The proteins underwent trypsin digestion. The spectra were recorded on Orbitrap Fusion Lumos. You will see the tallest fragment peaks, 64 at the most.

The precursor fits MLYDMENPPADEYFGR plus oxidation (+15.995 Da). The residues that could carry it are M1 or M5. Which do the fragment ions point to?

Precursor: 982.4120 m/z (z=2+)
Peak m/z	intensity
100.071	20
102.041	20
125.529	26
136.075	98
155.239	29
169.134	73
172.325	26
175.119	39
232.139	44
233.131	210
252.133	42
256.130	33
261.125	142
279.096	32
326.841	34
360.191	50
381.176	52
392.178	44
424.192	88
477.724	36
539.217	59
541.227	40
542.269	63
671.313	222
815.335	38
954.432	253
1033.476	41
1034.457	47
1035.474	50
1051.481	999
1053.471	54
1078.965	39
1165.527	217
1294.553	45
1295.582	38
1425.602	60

The site is M1: M[+15.9949]LYDMENPPADEYFGR. The observation of b2 at 261.125, b3 at 424.192 and y12 at 1425.602 is consistent with M1 and inconsistent with M5.

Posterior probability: 0.99
Ion assignments: {"1051.481": "y9", "954.432": "y8", "671.313": "y5", "1165.527": "y10", "233.131": "a2", "261.125": "b2", "136.075": "immonium Y", "424.192": "b3", "542.269": "y4", "1425.602": "y12", "539.217": "b4", "381.176": "internal PPAD", "360.191": "b3-CH4SO", "1034.457": "y9-NH3", "1294.553": "y11", "392.178": "internal LYD", "232.139": "y2", "1033.476": "y9-H2O", "175.119": "y1", "477.724": "y8(2+)", "279.096": "internal YD"}